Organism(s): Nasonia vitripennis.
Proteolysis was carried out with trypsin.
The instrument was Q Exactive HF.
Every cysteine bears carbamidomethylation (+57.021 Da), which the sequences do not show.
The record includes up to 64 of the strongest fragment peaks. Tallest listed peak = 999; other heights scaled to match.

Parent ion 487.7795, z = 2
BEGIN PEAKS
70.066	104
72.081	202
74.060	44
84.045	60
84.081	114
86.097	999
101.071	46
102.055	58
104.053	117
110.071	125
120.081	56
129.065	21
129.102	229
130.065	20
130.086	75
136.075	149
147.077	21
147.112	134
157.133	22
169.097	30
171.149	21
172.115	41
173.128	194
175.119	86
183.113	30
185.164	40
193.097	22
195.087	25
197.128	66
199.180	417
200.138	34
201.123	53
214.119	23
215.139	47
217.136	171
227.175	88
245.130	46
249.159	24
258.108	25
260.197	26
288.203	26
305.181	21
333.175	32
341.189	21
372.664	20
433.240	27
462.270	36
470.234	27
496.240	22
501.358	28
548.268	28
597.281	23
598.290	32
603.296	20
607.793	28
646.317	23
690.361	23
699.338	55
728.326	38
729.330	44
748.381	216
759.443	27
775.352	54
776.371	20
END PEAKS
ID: LISLDQSAK [99%]
Theoretical neutral mass: 973.5444 Da | Mass error: +0.0 ppm | Intensity explained: 51% | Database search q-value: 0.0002 | Measured neutral mass: 973.544 Da | Order not shown by the fragments: S3-L4, S7-A8
Fragment assignments:
- 84.045: imm(Q-NH3)
- 84.081: imm(K-NH3)
- 86.097: imm(L/I)
- 101.071: imm(Q)
- 129.102: y1-H2O
- 130.086: y1-NH3
- 147.112: y1
- 199.180: a2
- 200.138: y2-H2O
- 201.123: y2-NH3
- 227.175: b2
- 305.181: y3
- 433.240: y4
- 548.268: y5
- 748.381: y7